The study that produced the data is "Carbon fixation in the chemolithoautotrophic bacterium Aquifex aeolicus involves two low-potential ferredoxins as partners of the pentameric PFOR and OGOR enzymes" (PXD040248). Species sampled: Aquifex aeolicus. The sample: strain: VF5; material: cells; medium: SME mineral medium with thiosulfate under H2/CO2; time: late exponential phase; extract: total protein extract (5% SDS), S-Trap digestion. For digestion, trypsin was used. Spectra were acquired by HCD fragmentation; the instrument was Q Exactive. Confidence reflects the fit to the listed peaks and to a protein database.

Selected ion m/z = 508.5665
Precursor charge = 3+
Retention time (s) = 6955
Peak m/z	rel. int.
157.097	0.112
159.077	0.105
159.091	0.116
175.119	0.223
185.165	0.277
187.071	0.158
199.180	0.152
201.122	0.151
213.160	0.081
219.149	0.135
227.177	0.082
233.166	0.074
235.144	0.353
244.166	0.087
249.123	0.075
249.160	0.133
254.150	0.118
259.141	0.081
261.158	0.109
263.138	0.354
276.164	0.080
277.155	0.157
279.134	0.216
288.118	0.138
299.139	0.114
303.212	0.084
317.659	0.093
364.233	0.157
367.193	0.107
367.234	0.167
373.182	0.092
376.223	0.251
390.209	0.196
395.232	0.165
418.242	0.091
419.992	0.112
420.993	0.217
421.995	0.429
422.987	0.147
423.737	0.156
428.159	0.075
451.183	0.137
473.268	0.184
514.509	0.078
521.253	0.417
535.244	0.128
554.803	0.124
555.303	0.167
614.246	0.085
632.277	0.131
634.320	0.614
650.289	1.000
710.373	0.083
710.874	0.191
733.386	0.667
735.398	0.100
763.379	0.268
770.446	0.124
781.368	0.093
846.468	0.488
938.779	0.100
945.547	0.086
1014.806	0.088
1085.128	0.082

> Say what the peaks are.
b2 (159.077); y1 (175.119); y2-NH3 (259.141); y2 (276.164); b3 (288.118); y3-NH3 (373.182); y3 (390.209); b4 (451.183); y4 (521.253); b5 (614.246); y5-H2O (632.277); y5 (650.289); y6 (763.379)

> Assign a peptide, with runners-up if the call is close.
TGEYYFIEMNTR, confident, 99%
Looks chimeric with: EGLIYVIVSEDRK/3 at m/z 507.62, with b2 (187.071); y2 (303.212); y3 (418.242); y5 (634.320); y6 (733.386); y7 (846.468)